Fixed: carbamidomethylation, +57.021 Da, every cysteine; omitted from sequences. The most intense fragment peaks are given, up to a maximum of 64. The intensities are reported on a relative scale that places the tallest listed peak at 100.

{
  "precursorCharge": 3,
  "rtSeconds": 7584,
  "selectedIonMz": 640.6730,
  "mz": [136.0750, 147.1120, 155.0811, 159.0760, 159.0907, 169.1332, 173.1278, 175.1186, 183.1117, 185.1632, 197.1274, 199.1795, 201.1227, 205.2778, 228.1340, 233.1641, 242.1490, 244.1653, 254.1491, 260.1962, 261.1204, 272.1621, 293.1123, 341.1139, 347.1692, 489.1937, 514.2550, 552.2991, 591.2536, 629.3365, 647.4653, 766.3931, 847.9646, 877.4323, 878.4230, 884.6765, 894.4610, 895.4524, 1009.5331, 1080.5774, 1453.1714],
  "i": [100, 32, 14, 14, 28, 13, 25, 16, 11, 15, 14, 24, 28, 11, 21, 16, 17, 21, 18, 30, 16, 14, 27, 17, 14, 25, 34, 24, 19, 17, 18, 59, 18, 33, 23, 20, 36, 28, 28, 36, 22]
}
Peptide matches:
* TGLNQLQSALQDVYEIK (almost certain)
Modified residues: none
Matched intensity: 54%
Backbone bonds with an ion: 8 of 16
Precursor neutral mass: 1918.997 Da
Order not shown by the fragments: T1-G2, N4-Q5, L6-L10, D12-V13, Y14-E15
Identified fragments: 136.0750 is immonium Y; 147.1120 is y1; 159.0760 is b2; 228.1340 is internal LN; 242.1490 is internal QL; 244.1653 is a3; 254.1491 is b3-H2O; 260.1962 is y2; 272.1621 is b3; 293.1123 is internal YE; 514.2550 is b5; 552.2991 is y4; 766.3931 is y6; 877.4323 is y7-NH3; 894.4610 is y7; 895.4524 is b9-H2O; 1009.5331 is b10-NH3

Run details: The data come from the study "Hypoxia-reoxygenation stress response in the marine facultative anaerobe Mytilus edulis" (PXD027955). Species: Mytilus edulis. Recorded for this sample: material: digestive gland mitochondria; extract: phosphoprotein enrichment; treatment: normoxic control. Digestion: trypsin. Acquisition instrument: Q Exactive.